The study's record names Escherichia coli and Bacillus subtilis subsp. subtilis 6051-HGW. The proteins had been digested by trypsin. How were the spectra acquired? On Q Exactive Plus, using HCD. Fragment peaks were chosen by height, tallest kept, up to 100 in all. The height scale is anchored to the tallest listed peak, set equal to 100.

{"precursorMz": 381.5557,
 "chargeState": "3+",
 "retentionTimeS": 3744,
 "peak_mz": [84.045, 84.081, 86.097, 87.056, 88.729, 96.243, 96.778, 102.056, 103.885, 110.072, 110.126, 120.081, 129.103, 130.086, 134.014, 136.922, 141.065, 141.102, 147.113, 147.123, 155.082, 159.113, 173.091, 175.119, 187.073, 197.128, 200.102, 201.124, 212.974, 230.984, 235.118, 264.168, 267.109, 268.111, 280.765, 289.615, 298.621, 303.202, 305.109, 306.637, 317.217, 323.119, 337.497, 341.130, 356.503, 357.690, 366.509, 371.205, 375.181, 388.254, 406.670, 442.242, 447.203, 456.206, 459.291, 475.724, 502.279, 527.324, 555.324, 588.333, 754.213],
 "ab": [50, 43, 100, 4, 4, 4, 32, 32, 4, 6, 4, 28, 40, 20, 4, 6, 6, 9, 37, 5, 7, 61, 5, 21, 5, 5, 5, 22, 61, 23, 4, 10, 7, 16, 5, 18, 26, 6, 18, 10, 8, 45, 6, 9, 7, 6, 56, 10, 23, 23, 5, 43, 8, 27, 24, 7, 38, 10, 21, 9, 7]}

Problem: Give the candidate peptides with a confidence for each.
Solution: VRDALEAAGLK
Estimated confidence: firm

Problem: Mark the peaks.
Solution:
- immonium E-H2O, 84.045
- immonium K-NH3, 84.081
- immonium L/I, 86.097
- immonium E, 102.056
- b2-NH3 2+, 120.081
- y1-H2O, 129.103
- y1-NH3, 130.086
- y1, 147.113
- y3 2+, 159.113
- internal-AAG, 200.102
- y3, 317.217
- b3, 371.205
- y4, 388.254
- b4, 442.242
- y5, 459.291
- b5, 555.324
- y6, 588.333

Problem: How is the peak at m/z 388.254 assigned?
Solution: m/z 388.254 is y4: the last 4 residues (AGLK), charge 1+.

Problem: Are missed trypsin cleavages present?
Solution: 1 (after R2).

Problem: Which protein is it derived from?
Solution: Probable transcriptional regulatory protein YebC (yebC, P67176, Escherichia coli), residues 182 to 192.